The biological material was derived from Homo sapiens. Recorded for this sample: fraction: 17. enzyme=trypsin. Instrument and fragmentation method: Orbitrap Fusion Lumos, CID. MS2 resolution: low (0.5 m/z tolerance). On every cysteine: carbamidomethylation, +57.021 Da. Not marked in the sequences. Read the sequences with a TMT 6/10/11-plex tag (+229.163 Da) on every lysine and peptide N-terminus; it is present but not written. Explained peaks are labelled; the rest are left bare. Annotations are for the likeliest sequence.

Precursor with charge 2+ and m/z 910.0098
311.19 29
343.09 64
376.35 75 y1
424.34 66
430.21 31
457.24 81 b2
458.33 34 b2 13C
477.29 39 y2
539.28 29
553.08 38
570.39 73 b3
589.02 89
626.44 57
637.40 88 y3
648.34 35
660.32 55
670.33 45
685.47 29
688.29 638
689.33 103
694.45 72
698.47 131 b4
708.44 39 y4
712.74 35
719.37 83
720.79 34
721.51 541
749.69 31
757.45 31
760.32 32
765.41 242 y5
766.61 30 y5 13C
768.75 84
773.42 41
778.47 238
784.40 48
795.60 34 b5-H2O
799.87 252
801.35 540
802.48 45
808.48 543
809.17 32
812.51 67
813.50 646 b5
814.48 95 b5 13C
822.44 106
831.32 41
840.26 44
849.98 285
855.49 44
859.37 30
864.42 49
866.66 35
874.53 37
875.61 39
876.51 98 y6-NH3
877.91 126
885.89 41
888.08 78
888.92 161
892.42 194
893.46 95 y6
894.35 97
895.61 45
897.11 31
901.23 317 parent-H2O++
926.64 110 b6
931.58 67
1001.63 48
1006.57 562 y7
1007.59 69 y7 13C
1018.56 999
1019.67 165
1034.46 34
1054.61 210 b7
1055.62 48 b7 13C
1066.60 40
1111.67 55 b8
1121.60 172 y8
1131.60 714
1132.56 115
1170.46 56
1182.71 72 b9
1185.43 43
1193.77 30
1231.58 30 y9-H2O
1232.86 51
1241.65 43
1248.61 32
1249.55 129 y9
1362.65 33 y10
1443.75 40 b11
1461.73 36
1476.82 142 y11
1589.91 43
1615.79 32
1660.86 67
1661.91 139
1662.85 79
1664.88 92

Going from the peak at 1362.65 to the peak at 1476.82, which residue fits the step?
The spacing of 114.17 matches asparagine (N), whose residue mass is 114.04.

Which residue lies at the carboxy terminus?
Residue: lysine (K).

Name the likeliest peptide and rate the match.
INLQDLQGACTK
Probability: 99%

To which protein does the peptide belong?
3-hydroxy-3-methylglutaryl-coenzyme A reductase (HMGCR, P04035), residues 874 to 885.